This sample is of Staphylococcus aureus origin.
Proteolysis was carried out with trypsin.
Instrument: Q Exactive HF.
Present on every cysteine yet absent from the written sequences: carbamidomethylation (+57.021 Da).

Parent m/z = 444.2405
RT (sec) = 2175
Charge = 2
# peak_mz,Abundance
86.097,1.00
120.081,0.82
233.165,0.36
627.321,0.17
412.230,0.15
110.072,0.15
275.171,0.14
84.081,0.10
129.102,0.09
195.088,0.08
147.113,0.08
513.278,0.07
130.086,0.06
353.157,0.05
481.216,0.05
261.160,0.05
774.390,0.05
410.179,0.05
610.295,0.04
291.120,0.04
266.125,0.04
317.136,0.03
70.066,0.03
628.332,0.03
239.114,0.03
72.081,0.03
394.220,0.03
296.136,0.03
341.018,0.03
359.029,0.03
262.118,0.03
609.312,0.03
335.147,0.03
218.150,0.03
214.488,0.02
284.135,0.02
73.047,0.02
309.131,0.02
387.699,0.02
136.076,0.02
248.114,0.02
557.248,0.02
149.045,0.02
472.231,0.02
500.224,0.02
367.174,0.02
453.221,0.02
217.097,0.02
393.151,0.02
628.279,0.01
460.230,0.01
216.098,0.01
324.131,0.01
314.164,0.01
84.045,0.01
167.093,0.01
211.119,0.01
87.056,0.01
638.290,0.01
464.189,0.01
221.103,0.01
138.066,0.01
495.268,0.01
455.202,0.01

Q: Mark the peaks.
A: y1 = 147.113; y2 = 218.150; y3 = 275.171; y4 = 412.230; y5 = 513.278; y6 = 627.321; y6^2 = 314.164; y7 = 774.390; y7^2 = 387.699; b2 = 261.160; y1-18 = 129.102; y1-17 = 130.086; y4-18 = 394.220; y5-18 = 495.268; y6-18 = 609.312; y6-17 = 610.295; a2 = 233.165; internal-HG-28 = 167.093; internal-HG = 195.088; internal-TH-28 = 211.119; internal-NT = 216.098; internal-TH-18 = 221.103; internal-TH = 239.114; internal-FN = 262.118; internal-HGA = 266.125; internal-THG = 296.136; internal-NTH-18 = 335.147; internal-NTH = 353.157; internal-THGA = 367.174; internal-NTHG = 410.179; internal-FNTH = 500.224; imm. K-17 = 84.081; imm. L/I = 86.097; imm. N = 87.056; imm. H = 110.072; imm. F = 120.081

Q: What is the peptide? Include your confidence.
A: LFNTHGAK 0.99